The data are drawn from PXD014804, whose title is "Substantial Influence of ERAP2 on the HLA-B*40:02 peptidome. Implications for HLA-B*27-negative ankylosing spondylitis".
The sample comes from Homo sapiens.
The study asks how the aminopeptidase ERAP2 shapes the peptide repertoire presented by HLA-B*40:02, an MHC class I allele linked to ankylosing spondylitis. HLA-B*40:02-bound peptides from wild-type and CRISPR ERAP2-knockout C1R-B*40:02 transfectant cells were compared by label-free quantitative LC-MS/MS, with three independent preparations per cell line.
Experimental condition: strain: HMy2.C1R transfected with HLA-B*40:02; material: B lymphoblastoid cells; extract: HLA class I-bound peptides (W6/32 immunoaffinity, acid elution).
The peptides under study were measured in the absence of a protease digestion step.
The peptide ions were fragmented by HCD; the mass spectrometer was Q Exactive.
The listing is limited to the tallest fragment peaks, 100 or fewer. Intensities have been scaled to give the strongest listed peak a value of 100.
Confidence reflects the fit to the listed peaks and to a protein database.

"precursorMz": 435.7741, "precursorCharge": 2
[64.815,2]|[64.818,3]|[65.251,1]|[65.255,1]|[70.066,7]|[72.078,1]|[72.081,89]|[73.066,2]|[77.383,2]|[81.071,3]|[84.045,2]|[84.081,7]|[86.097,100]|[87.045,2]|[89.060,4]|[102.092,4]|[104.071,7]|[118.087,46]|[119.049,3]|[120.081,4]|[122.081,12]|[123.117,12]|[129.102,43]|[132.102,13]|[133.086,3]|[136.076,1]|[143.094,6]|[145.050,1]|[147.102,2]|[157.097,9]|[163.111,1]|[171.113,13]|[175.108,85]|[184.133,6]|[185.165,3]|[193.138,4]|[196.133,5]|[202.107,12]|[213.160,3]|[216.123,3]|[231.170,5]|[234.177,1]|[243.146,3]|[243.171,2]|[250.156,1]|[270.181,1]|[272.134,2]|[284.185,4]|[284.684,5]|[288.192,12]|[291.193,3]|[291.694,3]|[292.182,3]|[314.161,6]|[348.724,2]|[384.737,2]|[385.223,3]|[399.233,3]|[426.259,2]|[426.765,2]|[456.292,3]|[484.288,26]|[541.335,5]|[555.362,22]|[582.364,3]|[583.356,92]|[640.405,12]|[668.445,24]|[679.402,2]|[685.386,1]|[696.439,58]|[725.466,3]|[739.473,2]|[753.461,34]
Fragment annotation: y1 118.087; y2 175.108; y3 288.192; b2 272.134; b3 385.223; b4 484.288; b5 583.356; b5²⁺ 292.182; b6 696.439; b6²⁺ 348.724; b7 753.461; y2-H2O 157.097; y3-H2O 270.181; a4 456.292; a5 555.362; a6 668.445; a7 725.466; p-H2O²⁺ 426.765; int(LG) 171.113; int(IV-CO) 185.165; int(IV) 213.160; imm. V 72.081; imm. L/I 86.097
Leading candidate: RDIVVLGV
ID confidence: very likely, 95%
Alternative assignments: n/a
Calculated monoisotopic mass: 869.5335 Da | Share of listed intensity explained: 72% | Cleavages seen: 6 of 7 | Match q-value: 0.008 | Precursor neutral mass: 869.534 Da | Order not fixed by the main ion series: R1-D2